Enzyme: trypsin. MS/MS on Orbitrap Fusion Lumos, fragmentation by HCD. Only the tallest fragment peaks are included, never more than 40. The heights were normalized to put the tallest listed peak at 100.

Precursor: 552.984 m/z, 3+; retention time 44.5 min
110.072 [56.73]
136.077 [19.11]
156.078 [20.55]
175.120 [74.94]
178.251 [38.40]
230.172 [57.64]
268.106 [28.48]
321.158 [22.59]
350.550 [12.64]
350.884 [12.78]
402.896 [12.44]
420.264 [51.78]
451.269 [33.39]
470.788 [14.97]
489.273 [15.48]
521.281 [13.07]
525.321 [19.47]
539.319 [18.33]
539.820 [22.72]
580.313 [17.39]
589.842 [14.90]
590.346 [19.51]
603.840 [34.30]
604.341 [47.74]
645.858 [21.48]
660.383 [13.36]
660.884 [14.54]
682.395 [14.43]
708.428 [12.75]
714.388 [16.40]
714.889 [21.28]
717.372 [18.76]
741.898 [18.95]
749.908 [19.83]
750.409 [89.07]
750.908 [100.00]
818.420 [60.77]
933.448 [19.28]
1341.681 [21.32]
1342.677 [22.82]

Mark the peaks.
y1 at 175.120, y3 at 451.269, y4 at 580.313, y5 at 717.372, y6 at 818.420, y7 at 933.448, y8^2+ at 645.858, b3^2+ at 420.264, b4^2+ at 470.788, b5^2+ at 539.319, b6^2+ at 603.840, b7^2+ at 660.383, y2-17 at 321.158, immonium H at 110.072, immonium Y at 136.077, whole tag at 230.172, b5^2+ 13C at 539.820, b6^2+ 13C at 604.341, b7^2+ 13C at 660.884

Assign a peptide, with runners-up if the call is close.
(tmt)-HK(tmt)DTHEIYR
Reliability: 99%

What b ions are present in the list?
b3, b4, b5, b6 and b7.